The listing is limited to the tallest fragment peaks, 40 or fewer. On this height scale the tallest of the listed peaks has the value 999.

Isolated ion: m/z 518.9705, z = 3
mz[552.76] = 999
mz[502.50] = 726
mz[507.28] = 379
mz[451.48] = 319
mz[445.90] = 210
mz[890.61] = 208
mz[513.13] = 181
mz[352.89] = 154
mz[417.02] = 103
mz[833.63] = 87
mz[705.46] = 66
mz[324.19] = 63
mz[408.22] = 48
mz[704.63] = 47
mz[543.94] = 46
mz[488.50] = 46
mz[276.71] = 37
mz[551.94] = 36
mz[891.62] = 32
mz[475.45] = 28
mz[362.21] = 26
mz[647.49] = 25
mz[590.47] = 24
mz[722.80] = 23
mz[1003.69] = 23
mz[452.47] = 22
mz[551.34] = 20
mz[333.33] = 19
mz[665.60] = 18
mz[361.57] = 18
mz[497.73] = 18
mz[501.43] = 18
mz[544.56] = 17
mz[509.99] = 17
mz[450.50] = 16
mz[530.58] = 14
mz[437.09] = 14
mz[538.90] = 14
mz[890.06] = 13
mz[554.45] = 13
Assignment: [TMTpro]-GLDDQGLTK[TMTpro] (99%)
Modifications: a TMTpro tag on the N-terminus and a TMTpro tag on K9 | Chemical formula: C55[13C]14H117N13[15N]4O22 | Monoisotopic mass: 1553.8910 Da | Precursor mass error: -0.9 ppm | Explained intensity: 79% | Cleavages seen: 6 of 8 | Protein: Polypyrimidine tract-binding protein 2 (Ptbp2, Q91Z31) | Residues: 421-429 | Observed mass: 1553.890 Da | Order taken from the database: G1-L2, Q5-G6
Fragment matches: 552.76 -> b8²⁺, 502.50 -> b7²⁺, 451.48 -> y1, 445.90 -> b6²⁺, 890.61 -> b6, 513.13 -> precursor-H2O³⁺, 352.89 -> y4-H2O²⁺, 417.02 -> y5-H2O²⁺, 833.63 -> b5 or y5-NH3, 705.46 -> b4, 704.63 -> y4-H2O, 543.94 -> b8-H2O²⁺, 891.62 -> b6 M+1, 475.45 -> b2, 647.49 -> y3-H2O, 590.47 -> b3, 1003.69 -> b7, 452.47 -> y1 M+1, 665.60 -> y3

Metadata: The analysed material came from Mus musculus. Digest: trypsin. Acquisition details: instrument Orbitrap Eclipse, fragmentation CID. Expect fragment mass errors of up to 0.5 m/z.